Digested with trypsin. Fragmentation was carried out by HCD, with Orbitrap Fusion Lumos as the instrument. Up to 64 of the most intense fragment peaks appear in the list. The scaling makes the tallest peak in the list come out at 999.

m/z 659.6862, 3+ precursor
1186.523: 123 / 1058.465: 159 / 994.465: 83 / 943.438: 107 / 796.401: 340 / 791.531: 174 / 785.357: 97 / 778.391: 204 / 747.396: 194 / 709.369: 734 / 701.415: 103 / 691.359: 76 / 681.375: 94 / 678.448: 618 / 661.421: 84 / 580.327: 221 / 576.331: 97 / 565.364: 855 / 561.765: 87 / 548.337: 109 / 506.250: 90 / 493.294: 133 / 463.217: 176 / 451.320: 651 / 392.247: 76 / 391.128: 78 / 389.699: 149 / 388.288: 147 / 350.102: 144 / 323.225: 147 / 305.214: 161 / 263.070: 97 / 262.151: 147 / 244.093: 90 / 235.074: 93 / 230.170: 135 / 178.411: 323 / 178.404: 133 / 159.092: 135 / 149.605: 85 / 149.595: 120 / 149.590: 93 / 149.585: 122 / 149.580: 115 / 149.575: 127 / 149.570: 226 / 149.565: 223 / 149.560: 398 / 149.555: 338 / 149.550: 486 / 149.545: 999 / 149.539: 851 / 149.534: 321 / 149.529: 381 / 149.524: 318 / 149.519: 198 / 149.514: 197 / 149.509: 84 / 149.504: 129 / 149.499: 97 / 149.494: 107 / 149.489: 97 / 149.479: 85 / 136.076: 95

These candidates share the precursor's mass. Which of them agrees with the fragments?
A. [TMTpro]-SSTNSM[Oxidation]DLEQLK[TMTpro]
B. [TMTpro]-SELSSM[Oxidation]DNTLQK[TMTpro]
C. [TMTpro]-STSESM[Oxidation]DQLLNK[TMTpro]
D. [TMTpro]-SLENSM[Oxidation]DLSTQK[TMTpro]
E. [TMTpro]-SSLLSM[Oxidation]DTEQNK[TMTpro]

Pick C, [TMTpro]-STSESM[Oxidation]DQLLNK[TMTpro].

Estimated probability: 99%
Peak assignments: intact tag 305.214, int SM[Oxidation]D 350.102, int M[Oxidation]DQ 391.128, b1 392.247, y1 451.320, b2 493.294, y2-17 548.337, y2 565.364, b3 580.327, y3-17 661.421, y3 678.448, a4 681.375, b4-18 691.359, b4 709.369, b5-18 778.391, y4 791.531, b5 796.401, b6 943.438, b7-64 994.465, b7 1058.465, b8 1186.523